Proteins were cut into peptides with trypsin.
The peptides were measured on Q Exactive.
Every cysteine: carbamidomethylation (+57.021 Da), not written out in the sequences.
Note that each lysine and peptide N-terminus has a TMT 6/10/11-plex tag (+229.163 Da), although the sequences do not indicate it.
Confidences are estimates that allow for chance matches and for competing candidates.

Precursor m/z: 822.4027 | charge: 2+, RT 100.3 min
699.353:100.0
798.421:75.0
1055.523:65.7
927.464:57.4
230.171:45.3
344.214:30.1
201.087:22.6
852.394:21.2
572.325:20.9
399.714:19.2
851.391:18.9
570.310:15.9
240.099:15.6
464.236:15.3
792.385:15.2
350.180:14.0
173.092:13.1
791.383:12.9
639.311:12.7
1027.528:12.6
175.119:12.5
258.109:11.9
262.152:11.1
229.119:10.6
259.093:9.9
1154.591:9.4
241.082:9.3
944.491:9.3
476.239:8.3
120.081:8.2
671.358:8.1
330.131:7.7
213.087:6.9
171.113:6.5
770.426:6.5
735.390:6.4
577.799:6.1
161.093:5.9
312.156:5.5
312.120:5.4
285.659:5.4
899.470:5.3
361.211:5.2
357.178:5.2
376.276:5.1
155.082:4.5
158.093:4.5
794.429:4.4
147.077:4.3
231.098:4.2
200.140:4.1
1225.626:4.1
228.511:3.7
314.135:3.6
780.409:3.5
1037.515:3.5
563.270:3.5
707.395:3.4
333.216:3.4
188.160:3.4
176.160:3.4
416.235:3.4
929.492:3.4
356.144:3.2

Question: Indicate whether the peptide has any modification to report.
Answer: No, there is none to report.

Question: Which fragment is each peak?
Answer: 161.093 -> y2, 344.214 -> b1, 570.310 -> b3, 699.353 -> b4, 798.421 -> b5, 927.464 -> b6, 1055.523 -> b7, 1154.591 -> b8, 1225.626 -> b9, 780.409 -> b5-H2O, 1037.515 -> b7-H2O, 671.358 -> a4, 770.426 -> a5, 899.470 -> a6, 1027.528 -> a7, 171.113 -> internal-VA, 173.092 -> internal-AE-CO, 201.087 -> internal-AE, 229.119 -> internal-EV, 231.098 -> internal-EE-CO, 240.099 -> internal-EQ-H2O, 241.082 -> internal-EE-H2O, 258.109 -> internal-EQ, 259.093 -> internal-EE, 312.120 -> internal-AEE-H2O, 330.131 -> internal-AEE, 356.144 -> internal-PEE, 357.178 -> internal-VEQ, 230.171 -> cleaved tag

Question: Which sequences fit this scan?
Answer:
* NPEEVEQVAEEAA (confidence 0.99)

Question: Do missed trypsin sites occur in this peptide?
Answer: Zero missed sites.

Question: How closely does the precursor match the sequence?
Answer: The computed m/z is 822.4017; the error is therefore +1.2 ppm.

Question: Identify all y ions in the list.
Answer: y2.